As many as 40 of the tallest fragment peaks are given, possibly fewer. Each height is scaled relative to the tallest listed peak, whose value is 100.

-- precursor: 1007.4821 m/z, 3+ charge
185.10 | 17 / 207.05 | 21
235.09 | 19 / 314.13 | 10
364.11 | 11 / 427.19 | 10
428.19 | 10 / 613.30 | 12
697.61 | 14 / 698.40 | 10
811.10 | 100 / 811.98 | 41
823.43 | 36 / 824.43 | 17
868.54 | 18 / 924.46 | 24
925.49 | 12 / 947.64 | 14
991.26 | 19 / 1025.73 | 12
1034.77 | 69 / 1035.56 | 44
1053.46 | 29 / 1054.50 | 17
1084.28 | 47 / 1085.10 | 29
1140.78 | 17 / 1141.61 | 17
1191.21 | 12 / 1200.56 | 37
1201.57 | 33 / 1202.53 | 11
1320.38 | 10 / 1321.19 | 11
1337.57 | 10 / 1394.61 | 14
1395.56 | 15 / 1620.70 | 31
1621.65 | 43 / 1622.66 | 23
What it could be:
1) FSFSGNTLVSSSADPEGHFETPIWIER(+10.01) 99%
PTMs: a heavy SILAC label on R27; Molecular formula: C130[13C]6H196N30[15N]4O44; Monoisotopic mass: 3019.4227 Da; Bonds covered: 20 of 26; Protein: Neutral alpha-glucosidase AB (GANAB, Q14697); Protein positions: 865-891; Species: Homo sapiens
Fragment ions:
- 811.10: y13++
- 1034.77: y18++
- 1084.28: y19++
- 1200.56: y9+
- 823.43: y6+
- 1201.57: y9+ 13C
- 1620.70: y13+
- 1053.46: y8+
- 924.46: y7+
- 207.05: a2+
- 991.26: y17++
- 235.09: b2+
- 868.54: y14++
- 1140.78: y20++
- 824.43: y6+ 13C
- 185.10: y1+
- 1054.50: y8+ 13C
- 947.64: y16++
- 1394.61: y11+
- 613.30: y4+
- 1191.21: y21++
- 925.49: y7+ 13C
- 364.11: b3-H2O+
- 427.19: y3+
- 314.13: y2+
- 1337.57: y10+
- 1320.38: y24++

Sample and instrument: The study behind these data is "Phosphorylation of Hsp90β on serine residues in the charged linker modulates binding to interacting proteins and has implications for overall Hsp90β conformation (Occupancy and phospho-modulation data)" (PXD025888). Sample organism: Homo sapiens. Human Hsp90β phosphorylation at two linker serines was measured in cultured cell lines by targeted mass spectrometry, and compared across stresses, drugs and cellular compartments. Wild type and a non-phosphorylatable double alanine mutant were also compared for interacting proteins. What were the spectra measured on? Orbitrap Fusion. Fragments were measured at unit resolution, so match them within 0.5 m/z.